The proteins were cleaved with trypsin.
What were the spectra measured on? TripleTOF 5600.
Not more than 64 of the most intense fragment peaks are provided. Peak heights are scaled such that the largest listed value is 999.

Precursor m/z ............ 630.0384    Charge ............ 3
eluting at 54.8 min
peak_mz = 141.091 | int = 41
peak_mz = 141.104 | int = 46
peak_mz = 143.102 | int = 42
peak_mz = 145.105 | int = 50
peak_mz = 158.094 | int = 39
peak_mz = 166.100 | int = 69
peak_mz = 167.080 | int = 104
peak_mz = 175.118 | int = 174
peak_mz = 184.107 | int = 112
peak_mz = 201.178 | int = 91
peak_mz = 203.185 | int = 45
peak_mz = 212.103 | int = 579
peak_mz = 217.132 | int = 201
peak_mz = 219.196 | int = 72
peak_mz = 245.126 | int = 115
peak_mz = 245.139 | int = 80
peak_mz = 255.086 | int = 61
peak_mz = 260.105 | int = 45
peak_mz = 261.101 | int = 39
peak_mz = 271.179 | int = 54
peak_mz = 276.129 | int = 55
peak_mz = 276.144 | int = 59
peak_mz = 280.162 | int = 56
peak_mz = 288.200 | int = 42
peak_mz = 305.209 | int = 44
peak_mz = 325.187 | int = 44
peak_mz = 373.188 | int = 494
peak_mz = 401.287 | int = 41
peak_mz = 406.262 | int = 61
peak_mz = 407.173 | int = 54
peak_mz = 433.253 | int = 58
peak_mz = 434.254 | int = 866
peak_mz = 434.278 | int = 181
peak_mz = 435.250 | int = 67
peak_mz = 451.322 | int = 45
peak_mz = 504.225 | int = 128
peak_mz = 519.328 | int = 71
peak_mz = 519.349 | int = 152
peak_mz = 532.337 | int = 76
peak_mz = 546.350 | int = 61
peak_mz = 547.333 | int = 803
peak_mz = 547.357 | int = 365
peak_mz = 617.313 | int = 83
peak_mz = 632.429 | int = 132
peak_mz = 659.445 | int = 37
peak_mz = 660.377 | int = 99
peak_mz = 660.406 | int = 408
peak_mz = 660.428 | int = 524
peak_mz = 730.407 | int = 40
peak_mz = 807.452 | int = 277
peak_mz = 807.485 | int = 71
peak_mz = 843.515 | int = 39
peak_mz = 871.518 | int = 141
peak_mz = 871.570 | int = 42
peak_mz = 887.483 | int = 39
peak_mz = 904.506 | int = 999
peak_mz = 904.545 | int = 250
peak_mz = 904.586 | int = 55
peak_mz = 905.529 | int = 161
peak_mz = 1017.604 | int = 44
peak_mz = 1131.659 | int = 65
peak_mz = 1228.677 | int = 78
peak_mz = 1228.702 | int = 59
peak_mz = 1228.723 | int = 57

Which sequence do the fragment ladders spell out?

The precursor ion at m/z 630.0384 carries charge 3+, so its neutral mass is 1887.093 Da.

y series, read from the C-terminus, beginning at water plus a proton (19.018):
y1 175.118: +156.100 = R
y2 288.200: +113.082 = L/I
y3 401.287: +113.087 = L/I
y4 532.337: +131.050 = M
y5 660.377: +128.040 = Q
y6 807.452: +147.075 = F
y7 904.506: +97.054 = P
y8 1017.604: +113.098 = L/I
Whole peptide (MH+) minus the last y ion: 870.50 = unidentified residues

From the N-terminus, the b series, with one proton (1.007) as its origin:
b1 434.254: +433.247 = E with the terminal +304.21
b2 547.333: +113.079 = L/I
b3 660.428: +113.095 = L/I
b5 871.518: +211.090 = a gap that fits N + P (order open)
b(n) 1228.723: +357.205 = unidentified residues

So far the sequence reads [+304.2054]-ELL{211.090}LPFQMLLR, with masses in place of the unread parts. Read L as L or I.

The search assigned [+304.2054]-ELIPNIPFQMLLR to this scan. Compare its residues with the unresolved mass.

The gap of 211.090 is PN, calculated 211.096.
Total: 1887.096 Da calculated, 1887.093 Da from the precursor.

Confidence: 0.99
Fragment ions: y1+ +R 175.118, y2+ +L 288.200, y3+ +L 401.287, y4+ +M 532.337, y5+ +Q 660.377, y6+ +F 807.452, y7+ +P 904.506, y8+ +I 1017.604, y10+ +PN 1228.677, b1+ +[+304.2054]-E 434.254, b2+ +L 547.333, b3+ +I 660.428, b5+ +PN 871.518, b8+ +IPF 1228.723, y1-NH3+ 158.094, y2-NH3+ 271.179, y7-NH3+ 887.483, a1+ 406.262, a2+ 519.349, a3+ 632.429, internal PN-CO 184.107, internal PN 212.103, internal PF-CO 217.132, internal PF 245.126, internal QM 260.105, internal IPN 325.187, internal PFQ 373.188, internal FQM 407.173, internal PFQM 504.225, internal PFQML 617.313